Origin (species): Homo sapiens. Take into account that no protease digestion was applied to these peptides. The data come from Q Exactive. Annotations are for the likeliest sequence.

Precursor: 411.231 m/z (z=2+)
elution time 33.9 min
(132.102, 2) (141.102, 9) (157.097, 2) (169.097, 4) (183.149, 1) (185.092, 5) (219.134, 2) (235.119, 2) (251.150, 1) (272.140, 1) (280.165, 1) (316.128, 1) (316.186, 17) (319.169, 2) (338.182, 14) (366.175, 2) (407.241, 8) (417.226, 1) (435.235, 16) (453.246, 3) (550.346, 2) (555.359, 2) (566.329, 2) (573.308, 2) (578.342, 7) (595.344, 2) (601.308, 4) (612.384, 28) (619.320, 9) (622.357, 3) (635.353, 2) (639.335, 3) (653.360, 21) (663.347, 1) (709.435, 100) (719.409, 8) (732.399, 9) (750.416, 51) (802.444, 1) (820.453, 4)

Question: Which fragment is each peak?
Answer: 132.102: y_1, 141.102: a_2, 169.097: b_2, 219.134: y_2, 316.186: y_3, 338.182: SLH internal, 435.235: y_4-H2O, 453.246: y_4, 566.329: y_5, 619.320: PSLHPS internal, 635.353: y_6-H2O, 653.360: y_6, 732.399: y_7-H2O, 750.416: y_7

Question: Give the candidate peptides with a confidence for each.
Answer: APSLHPSL
Probability correct: 0.98